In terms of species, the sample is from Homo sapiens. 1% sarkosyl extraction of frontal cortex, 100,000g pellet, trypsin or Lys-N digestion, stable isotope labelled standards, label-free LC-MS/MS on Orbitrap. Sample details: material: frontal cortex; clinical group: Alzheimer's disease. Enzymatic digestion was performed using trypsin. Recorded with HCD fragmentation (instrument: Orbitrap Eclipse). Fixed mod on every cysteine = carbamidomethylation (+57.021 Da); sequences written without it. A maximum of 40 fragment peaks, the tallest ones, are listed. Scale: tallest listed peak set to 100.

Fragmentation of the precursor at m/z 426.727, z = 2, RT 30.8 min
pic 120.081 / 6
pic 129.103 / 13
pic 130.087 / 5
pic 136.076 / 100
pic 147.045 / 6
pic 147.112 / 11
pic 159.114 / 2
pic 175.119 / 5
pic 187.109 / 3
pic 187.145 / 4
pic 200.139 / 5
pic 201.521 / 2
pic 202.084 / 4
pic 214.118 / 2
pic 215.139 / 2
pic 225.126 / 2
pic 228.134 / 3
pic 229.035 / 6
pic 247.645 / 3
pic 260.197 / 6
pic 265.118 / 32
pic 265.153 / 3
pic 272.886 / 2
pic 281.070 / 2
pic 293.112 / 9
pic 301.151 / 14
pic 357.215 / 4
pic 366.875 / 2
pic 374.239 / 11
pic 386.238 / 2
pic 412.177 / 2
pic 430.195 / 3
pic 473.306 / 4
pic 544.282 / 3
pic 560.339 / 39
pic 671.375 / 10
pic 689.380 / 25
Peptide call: YESVNIK
Assignment confidence: 99%
Chemical formula: C38H61N9O13 | Share of listed intensity explained: 83% | Bond coverage: 6 of 6 | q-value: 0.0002 | Measured neutral mass: 851.439 Da | Order taken from the database: none
Peak annotations:
y(1): 147.11
y(2): 260.20
y(3): 374.24
y(4): 473.31
y(5): 560.34
y(6): 689.38
b(2): 293.11
y(1)-18: 129.10
y(1)-17: 130.09
y(3)-17: 357.22
y(6)-18: 671.38
a(2): 265.12
internal NI-28: 200.14
internal VN: 214.12
internal NI: 228.13
internal SVN: 301.15
internal ESVN: 430.20
imm(Y): 136.08